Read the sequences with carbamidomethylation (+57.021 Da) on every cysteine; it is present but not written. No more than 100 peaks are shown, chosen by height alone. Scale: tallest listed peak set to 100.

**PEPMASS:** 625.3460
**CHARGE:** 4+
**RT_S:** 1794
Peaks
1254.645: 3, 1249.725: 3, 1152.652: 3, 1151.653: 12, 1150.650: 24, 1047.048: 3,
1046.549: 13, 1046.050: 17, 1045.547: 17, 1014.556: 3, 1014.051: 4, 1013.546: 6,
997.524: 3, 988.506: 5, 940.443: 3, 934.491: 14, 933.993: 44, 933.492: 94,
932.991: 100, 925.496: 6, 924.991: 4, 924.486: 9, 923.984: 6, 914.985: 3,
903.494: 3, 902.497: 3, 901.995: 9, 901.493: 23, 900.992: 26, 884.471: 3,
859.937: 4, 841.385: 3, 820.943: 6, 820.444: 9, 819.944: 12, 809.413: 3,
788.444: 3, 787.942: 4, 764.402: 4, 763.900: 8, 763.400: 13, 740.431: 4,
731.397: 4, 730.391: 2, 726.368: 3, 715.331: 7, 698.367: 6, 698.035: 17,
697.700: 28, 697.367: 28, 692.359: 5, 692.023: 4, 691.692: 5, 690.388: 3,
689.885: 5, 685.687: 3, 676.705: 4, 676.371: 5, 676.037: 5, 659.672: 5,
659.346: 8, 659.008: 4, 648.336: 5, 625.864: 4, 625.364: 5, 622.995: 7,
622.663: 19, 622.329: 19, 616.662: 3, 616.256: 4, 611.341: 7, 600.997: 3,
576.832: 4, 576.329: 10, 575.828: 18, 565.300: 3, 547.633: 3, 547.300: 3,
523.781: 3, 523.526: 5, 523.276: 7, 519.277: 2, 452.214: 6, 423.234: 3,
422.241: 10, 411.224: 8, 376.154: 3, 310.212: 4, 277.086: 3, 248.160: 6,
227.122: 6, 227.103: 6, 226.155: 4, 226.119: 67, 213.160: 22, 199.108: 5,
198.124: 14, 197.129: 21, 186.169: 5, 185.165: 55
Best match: VLPVPQPEIM[Oxidation]EVPKAKDTVYTK
Chance of being right: 0.99
Chemical formula: C114H188N26O34S; Monoisotopic mass: 2497.3502 Da; Precursor mass error: +1.9 ppm; Intensity explained: 89%; Cleavages seen: 14 of 21; Order not shown by the fragments: V1-L2, P5-Q6, P13-K16, T18-V19, T21-K22
Matched peaks: y16++ (932.991) | y16++ iso1 (933.492) | internal PQ (226.119) | a2 (185.165) | y16++ iso2 (933.993) | y18+++ (697.367) | y18+++ iso1 (697.700) | y16-CH4SO++ (900.992) | y10 (1150.650) | y16-CH4SO++ iso1 (901.493) | b2 (213.160) | internal PV (197.129) | y16+++ (622.329) | y16+++ iso1 (622.663) | y10++ (575.828) | y18++ (1045.547) | y18++ iso1 (1046.050) | y18+++ iso2 (698.035) | y16++ iso3 (934.491) | internal PQ-CO (198.124) | y18++ iso2 (1046.549) | y13++ (763.400) | y10 iso1 (1151.653) | y14++ (819.944) | y10++ iso1 (576.329) | internal PVPQ (422.241) | y16-CH4SO++ iso2 (901.995) | y14++ iso1 (820.444) | y16-NH3++ (924.486) | y3 (411.224) | y13++ iso1 (763.900) | internal PEIM[Oxidation]EV (715.331) | y5 (611.341) | y16+++ iso2 (622.995) | y18+++ iso3 (698.367) | y16-NH3++ iso2 (925.496) | internal PE (227.103) | y2 (248.160) | y18-CH4SO++ (1013.546) | y14++ iso2 (820.943) | internal PQPE (452.214) | y16-H2O++ (923.984) | internal PQ iso1 (227.122) | internal PE-CO (199.108) | y12++ (689.885) | internal PVPQPE (648.336) | y17-NH3++ (988.506) | a2 iso1 (186.169) | b3 (310.212) | y18-CH4SO++ iso1 (1014.051) | y13-CH4SO++ (731.397) | y16-NH3++ iso1 (924.991) | y14-CH4SO++ (787.942) | y13++ iso2 (764.402) | y10++ iso2 (576.832) | internal PK (226.155) | y18++ iso3 (1047.048) | y15++ (884.471) | internal PQPEI (565.300) | y14-CH4SO++ iso1 (788.444) | y16-CH4SO++ iso3 (902.497) | y12++ iso1 (690.388) | y10 iso2 (1152.652) | internal M[Oxidation]E (277.086) | y18-CH4SO++ iso2 (1014.556) | internal M[Oxidation]EV (376.154) | y6 (726.368) | y11 (1249.725) | y19+++ (730.391)

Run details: Species: Homo sapiens. Ions fragmented via HCD.